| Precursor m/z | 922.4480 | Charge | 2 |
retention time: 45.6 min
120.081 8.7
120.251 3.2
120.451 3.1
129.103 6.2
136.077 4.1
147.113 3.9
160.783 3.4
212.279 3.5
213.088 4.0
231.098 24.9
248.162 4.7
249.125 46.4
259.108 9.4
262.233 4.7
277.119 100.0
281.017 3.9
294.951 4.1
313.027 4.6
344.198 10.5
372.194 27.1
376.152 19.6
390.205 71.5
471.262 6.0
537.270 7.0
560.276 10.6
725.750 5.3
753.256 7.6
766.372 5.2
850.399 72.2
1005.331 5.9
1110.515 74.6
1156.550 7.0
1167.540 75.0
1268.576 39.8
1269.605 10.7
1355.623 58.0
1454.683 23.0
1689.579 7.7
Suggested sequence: EFIVSTGPYPSESAMTK, probability 99%
Modified residues: none | Intensity explained: 81% | Precursor neutral mass: 1842.881 Da
Ion assignments:
- 147.113: y(1)
- 248.162: y(2)
- 537.270: y(5)
- 850.399: y(8)
- 1110.515: y(10)
- 1167.540: y(11)
- 1268.576: y(12)
- 1355.623: y(13)
- 1454.683: y(14)
- 277.119: b(2)
- 390.205: b(3)
- 129.103: y(1)-18
- 259.108: b(2)-18
- 372.194: b(3)-18
- 471.262: b(4)-18
- 249.125: a(2)
- 120.081: F immonium
- 136.077: Y immonium

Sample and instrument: The sample material stems from Homo sapiens. The fragments were produced by HCD.